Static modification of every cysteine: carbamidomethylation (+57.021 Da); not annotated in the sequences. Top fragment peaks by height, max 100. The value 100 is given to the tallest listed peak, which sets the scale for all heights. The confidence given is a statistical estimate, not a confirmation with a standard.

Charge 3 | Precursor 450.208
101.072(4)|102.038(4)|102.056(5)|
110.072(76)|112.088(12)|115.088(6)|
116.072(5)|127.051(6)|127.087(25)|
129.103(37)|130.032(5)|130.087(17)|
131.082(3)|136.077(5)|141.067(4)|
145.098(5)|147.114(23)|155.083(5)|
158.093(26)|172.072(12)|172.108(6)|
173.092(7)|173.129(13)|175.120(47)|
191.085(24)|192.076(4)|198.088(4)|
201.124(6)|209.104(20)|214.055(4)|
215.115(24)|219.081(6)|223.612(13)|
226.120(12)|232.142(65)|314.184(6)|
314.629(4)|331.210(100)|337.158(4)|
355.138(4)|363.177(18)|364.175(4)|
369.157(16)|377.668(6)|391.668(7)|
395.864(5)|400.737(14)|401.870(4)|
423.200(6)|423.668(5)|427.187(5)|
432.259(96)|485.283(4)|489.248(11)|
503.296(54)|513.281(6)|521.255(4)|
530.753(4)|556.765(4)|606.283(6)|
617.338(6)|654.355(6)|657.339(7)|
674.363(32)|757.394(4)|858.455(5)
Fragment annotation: 110.072 immonium H; 112.088 immonium R-17; 145.098 int(AT-28); 155.083 b(2)-64; 158.093 y(1)-17; 172.072 int(GN); 173.092 int(AT); 173.129 int(TV-28); 175.120 y(1); 191.085 a(2); 201.124 int(TV); 209.104 int(AH); 215.115 y(2)-17; 219.081 b(2); 226.120 b(3)-64; 232.142 y(2); 314.184 y(3)-17; 331.210 y(3); 363.177 b(4)-64; 423.668 b(8)^2; 432.259 y(4); 485.283 y(5)-18; 503.296 y(5); 521.255 y(10)-18^2; 556.765 y(11)-18^2; 617.338 y(6); 657.339 y(7)-17; 674.363 y(7); 757.394 y(8)-64
Possible identities:
1. M[+15.9949]AAHTM[+15.9949]GNATVGR (secure, 99%)
Modified residues: oxidation on M1 and oxidation on M6 | Formula: C52H89N19O19S2 | Theoretical neutral mass: 1347.6024 Da | Intensity explained: 70% | Cleavages seen: 8 of 12 | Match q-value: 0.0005 | Source protein: Lamina-associated polypeptide 2, isoform alpha (TMPO, P42166) | Residues: 638-650 | Order taken from the database: M1-A2, A3-M6

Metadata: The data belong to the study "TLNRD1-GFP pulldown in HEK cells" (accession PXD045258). Derived from Homo sapiens. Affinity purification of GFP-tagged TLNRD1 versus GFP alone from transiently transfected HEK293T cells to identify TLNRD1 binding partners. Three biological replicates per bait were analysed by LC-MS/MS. Conditions of this sample: strain: HEK293T; material: cell lysate; genotype: transient expression of GFP; treatment: GFP bait (control); medium: DMEM with 10% fetal bovine serum; extract: GFP-Trap pulldown. Digestion: trypsin. MS2 spectra: HCD, acquired on Orbitrap Fusion Lumos.